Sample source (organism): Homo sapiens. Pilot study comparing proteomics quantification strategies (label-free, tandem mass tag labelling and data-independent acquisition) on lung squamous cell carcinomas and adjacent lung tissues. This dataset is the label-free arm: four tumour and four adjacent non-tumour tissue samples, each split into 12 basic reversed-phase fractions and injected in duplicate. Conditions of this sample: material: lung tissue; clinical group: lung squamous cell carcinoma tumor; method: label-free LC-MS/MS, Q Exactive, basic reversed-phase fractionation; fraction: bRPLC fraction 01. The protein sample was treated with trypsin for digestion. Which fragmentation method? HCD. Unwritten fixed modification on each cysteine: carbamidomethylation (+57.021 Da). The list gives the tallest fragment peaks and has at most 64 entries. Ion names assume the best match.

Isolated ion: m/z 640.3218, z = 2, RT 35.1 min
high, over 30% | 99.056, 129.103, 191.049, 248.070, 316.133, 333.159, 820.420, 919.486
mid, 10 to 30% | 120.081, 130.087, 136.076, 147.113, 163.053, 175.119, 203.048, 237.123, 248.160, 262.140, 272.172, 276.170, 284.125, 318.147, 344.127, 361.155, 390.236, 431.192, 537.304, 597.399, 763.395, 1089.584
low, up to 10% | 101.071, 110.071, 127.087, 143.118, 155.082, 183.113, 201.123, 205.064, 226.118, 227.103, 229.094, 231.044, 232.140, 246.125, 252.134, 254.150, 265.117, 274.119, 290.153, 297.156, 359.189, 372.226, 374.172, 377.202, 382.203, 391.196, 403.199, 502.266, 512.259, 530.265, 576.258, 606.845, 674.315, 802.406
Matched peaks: 147.113 y1 | 262.140 y2 | 390.236 y3 | 537.304 y4 | 763.395 y6 | 382.203 y6(2+) | 820.420 y7 | 919.486 y8 | 191.049 b1 | 248.070 b2 | 361.155 b3 | 129.103 y1-H2O | 130.087 y1-NH3 | 372.226 y3-H2O | 802.406 y7-H2O | 297.156 b3-CH4SO | 163.053 a1 | 333.159 a3 | 127.087 int GP-CO | 155.082 int GP | 227.103 int PE | 254.150 int VGP | 276.170 int FK | 284.125 int GPE | 374.172 int PEF | 391.196 int FKD | 431.192 int GPEF | 502.266 int PEFK | 120.081 immonium F
Ranked matches:
1. [Carbamyl]-M[Oxidation]GIVGPEFKDK, 0.99
Mods: carbamylation on the N-terminus and oxidation on M1 | Chemical formula: C56H90N14O18S | Calculated mass: 1278.6278 Da | Bond coverage: 9 of 10 | Species: Homo sapiens